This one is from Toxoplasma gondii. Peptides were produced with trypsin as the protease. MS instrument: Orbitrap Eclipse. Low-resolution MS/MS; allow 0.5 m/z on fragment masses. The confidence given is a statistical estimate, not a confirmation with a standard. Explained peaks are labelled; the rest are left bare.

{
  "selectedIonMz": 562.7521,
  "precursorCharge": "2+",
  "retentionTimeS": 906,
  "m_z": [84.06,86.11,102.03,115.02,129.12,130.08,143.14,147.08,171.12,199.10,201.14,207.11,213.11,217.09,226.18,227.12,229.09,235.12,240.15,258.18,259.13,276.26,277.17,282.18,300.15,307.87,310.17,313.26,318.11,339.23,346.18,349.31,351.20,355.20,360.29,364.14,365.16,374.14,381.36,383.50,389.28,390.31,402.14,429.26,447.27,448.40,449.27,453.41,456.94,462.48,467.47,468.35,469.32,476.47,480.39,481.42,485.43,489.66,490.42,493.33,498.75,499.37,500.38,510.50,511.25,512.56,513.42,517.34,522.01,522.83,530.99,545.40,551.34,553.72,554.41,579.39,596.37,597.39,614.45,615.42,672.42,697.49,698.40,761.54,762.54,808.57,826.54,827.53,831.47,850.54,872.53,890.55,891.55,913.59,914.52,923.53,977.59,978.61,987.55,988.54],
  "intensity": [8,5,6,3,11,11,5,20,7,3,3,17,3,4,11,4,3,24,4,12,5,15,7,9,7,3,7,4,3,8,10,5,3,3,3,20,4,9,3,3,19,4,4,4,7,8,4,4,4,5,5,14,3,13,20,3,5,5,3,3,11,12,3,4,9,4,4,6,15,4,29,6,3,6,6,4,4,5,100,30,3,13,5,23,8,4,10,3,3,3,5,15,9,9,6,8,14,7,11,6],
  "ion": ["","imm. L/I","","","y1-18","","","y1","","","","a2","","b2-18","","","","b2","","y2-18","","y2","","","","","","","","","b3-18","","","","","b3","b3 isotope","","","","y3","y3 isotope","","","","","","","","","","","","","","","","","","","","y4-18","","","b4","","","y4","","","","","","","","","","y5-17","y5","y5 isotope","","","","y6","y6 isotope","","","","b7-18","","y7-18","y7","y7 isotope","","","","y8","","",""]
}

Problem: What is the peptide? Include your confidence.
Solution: M[Oxidation]SEM[Oxidation]PQLEK (firm)

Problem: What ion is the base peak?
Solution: m/z 614.45 is assigned as y5, that is, the last 5 residues (PQLEK), charge 1+.